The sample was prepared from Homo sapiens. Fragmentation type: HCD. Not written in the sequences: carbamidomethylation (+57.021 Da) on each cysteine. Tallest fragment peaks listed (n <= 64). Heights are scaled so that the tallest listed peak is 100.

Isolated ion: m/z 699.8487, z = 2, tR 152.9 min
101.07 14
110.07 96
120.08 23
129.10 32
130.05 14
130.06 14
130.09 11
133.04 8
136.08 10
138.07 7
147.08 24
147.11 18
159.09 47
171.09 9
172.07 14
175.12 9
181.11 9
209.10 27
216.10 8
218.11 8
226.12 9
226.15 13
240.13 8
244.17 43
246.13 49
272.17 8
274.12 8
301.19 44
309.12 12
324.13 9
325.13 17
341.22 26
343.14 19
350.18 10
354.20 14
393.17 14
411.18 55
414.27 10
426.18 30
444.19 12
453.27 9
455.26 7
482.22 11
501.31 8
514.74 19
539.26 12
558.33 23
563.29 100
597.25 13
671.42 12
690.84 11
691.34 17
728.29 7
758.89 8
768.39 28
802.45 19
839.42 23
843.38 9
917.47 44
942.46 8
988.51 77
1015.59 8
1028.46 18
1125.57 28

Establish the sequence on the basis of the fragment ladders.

Neutral precursor mass: 1397.683 Da, from m/z 699.8487 at charge 2+.

y ladder as read from the C-terminus, with water plus a proton (19.018) as the base:
y1 147.11: +128.09 = K
y2 244.17: +97.06 = P
y3 301.19: +57.02 = G
y4 414.27: +113.08 = L/I
y5 501.31: +87.04 = S
y6 558.33: +57.02 = G
y7 671.42: +113.09 = L/I
y8 802.45: +131.03 = M
y9 917.47: +115.02 = D
y10 988.51: +71.04 = A
y11 1125.57: +137.06 = H
From the end of the y ladder to the whole peptide (MH+): 273.12 = a gap that could be C(+57.02) + L/I, or S + W

b ladder (N-terminus first), start = proton (1.007):
b2 274.12: +273.11 = a gap that could be C(+57.02) + L/I, or S + W
b3 411.18: +137.06 = H
b4 482.22: +71.04 = A
b5 597.25: +115.03 = D
b6 728.29: +131.04 = M

Sequence with mass gaps: (273.11 Da)HADMLGSLGPK. Any L could be I.

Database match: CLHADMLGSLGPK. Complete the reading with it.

273.11 Da is C[Carbamidomethyl]L, whose residues add up to 273.115.
Calculated mass 1397.680 Da; observed 1397.683 Da.

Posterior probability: 0.99
What each peak is:
110.07 imm. H
129.10 y1-18
130.09 y1-17
133.04 a1
147.11 y1
181.11 internal HA-28
209.10 internal HA
226.15 y2-18
244.17 y2
246.13 a2
274.12 b2
301.19 y3
324.13 internal HAD
393.17 b3-18
411.18 b3
414.27 y4
482.22 b4
501.31 y5
558.33 y6
563.29 y11^2+
597.25 b5
671.42 y7
690.84 parent-18^2+
691.34 parent-17^2+
728.29 b6
802.45 y8
917.47 y9
988.51 y10
1125.57 y11